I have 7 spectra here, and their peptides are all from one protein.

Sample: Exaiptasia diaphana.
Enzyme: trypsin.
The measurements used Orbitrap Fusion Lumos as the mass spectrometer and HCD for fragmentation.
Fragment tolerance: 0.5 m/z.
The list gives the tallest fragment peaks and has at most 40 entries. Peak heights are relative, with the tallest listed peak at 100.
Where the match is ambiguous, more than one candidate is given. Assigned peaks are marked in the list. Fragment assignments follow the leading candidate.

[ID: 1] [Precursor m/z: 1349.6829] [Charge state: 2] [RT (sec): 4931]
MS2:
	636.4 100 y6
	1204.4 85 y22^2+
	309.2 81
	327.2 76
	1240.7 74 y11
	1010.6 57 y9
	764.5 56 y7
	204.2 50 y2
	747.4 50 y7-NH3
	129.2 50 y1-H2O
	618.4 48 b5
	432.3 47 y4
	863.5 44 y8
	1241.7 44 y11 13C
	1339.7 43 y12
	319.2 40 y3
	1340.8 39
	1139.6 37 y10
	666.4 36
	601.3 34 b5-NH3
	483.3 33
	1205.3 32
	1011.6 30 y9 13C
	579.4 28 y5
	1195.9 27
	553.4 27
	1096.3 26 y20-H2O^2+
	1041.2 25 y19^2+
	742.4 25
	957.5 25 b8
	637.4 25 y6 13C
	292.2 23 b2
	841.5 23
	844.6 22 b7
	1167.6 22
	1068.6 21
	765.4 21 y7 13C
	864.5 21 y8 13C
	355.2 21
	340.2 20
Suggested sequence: YKPTQPEISSEVVTEFVQGFLDGK (0.99)

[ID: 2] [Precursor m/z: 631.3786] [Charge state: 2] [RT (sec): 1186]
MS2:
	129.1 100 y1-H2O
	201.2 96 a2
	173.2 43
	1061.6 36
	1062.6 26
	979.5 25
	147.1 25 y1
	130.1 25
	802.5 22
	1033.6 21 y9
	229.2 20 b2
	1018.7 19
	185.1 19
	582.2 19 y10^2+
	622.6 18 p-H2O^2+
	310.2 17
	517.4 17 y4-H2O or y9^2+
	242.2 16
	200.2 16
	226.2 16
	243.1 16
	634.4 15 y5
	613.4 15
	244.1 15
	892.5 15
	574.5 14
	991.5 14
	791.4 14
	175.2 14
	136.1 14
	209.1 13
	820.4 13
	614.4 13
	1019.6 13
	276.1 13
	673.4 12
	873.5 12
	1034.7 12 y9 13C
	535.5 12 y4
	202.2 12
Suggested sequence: VEGDKVVLFKK (0.99)

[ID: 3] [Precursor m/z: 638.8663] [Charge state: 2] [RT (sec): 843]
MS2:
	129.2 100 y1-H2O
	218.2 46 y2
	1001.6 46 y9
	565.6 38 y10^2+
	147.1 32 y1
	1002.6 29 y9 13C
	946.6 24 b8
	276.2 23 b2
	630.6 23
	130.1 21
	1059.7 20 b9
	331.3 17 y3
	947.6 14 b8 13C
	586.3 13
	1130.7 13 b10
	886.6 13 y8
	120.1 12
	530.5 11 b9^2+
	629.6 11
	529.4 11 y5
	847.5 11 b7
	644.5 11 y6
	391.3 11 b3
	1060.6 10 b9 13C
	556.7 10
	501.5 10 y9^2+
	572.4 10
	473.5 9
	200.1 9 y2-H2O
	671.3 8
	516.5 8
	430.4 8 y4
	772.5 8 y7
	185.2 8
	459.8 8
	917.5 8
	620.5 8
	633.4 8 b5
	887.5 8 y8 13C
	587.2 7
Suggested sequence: FKDNKDVVIAK (0.99)

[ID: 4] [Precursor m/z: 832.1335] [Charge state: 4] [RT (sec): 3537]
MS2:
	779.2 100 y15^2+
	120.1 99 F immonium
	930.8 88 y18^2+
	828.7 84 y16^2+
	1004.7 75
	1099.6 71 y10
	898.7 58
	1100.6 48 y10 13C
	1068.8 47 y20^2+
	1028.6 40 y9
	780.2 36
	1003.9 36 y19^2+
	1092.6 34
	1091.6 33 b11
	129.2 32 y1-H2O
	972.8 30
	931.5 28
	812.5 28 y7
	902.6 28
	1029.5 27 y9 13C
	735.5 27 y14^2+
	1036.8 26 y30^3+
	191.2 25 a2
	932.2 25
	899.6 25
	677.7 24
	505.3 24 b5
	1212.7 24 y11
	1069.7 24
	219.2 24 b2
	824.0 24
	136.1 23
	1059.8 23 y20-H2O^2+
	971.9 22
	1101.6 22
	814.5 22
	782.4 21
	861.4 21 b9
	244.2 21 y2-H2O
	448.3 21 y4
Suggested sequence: AFTNAADGIDDVEFGM[Oxidation]VSDAAIASEHKVEGDK (0.99)

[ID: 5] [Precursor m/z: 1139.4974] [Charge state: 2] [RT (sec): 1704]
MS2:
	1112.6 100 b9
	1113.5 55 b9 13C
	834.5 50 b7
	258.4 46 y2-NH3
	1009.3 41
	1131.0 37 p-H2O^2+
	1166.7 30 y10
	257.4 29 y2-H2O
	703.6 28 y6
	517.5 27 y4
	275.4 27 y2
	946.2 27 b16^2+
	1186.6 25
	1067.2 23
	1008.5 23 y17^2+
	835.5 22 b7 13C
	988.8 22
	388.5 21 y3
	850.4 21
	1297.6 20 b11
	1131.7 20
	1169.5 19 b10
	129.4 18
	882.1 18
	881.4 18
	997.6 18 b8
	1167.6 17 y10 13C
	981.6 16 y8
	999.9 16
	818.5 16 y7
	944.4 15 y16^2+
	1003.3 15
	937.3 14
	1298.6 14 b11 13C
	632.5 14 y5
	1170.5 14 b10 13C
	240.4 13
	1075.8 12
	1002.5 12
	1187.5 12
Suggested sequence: FDEGRNDYDGKYDADEIQK (0.99)

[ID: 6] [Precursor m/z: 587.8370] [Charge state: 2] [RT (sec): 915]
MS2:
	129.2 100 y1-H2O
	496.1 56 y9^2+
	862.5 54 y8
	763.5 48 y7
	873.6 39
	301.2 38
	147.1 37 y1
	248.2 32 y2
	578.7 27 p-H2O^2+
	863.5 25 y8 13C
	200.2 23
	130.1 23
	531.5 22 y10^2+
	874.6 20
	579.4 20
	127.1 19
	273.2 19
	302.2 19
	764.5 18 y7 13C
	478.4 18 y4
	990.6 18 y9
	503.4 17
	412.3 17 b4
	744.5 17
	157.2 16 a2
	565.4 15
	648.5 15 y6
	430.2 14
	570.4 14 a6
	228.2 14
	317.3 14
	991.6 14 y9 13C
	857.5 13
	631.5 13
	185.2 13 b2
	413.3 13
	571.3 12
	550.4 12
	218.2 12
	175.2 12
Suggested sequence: LAKVDAVTETK (0.99)

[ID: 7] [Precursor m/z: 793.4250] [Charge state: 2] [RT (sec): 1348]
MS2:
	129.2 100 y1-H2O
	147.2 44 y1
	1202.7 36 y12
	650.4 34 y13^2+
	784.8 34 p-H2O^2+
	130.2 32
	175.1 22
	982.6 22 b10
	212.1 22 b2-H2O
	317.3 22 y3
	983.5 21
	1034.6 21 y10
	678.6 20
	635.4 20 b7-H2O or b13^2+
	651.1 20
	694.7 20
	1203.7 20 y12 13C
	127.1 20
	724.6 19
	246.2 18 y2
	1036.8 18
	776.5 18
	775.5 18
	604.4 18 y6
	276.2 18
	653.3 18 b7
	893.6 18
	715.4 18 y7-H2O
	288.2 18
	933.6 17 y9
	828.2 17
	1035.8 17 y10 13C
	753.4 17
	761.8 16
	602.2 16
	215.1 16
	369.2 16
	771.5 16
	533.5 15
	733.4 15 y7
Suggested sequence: KTGPPATSLETADAVK (0.99)

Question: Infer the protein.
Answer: Protein disulfide-isomerase (A0A913X8F3).

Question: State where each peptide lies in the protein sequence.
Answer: LAKVDAVTETK (79-89), KTGPPATSLETADAVK (129-144), AFTNAADGIDDVEFGMVSDAAIASEHKVEGDK (167-198), VEGDKVVLFKK (194-204), FDEGRNDYDGKYDADEIQK (205-223), YKPTQPEISSEVVTEFVQGFLDGK (324-347), FKDNKDVVIAK (411-421).

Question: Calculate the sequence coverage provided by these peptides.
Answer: 23% of the sequence (119 out of 520 residues).